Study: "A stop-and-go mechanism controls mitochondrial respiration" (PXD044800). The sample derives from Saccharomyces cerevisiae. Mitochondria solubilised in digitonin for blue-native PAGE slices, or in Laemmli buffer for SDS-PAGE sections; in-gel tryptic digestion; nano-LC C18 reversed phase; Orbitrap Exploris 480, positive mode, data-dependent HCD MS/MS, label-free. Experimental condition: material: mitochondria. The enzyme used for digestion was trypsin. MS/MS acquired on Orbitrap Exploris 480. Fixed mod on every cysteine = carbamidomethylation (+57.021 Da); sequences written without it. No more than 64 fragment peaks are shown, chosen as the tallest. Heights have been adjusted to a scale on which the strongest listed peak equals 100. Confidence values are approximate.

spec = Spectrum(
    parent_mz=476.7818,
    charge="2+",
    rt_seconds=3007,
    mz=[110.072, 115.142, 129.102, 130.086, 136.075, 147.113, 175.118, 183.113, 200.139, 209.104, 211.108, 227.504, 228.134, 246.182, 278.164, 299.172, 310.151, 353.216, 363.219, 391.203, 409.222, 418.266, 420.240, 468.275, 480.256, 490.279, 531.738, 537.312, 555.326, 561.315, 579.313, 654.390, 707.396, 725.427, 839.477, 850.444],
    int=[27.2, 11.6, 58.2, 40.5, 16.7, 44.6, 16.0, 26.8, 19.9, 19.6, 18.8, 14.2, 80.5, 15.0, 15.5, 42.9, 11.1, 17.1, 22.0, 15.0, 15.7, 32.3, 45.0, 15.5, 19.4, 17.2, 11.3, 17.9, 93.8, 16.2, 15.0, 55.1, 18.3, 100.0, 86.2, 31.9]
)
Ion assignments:
147.113	y1+
246.182	y2+
418.266	y4+
555.326	y5+
278.164	y5++
654.390	y6+
725.427	y7+
363.219	y7++
839.477	y8+
420.240	y8++
228.134	b2+
299.172	b3+
129.102	y1-H2O+
130.086	y1-NH3+
537.312	y5-H2O+
211.108	b2-NH3+
200.139	a2+
468.275	parent-NH3++
209.104	HA internal
310.151	HAT internal
409.222	VHAT internal
110.072	immonium H
Peptide: LNAVHATVK, confident, 99%
Mods: none
Chemical formula: C42H73N13O12
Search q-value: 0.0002
Protein: Glycerol-3-phosphate dehydrogenase, mitochondrial (GUT2, P32191)
Order not shown by the fragments: A6-T7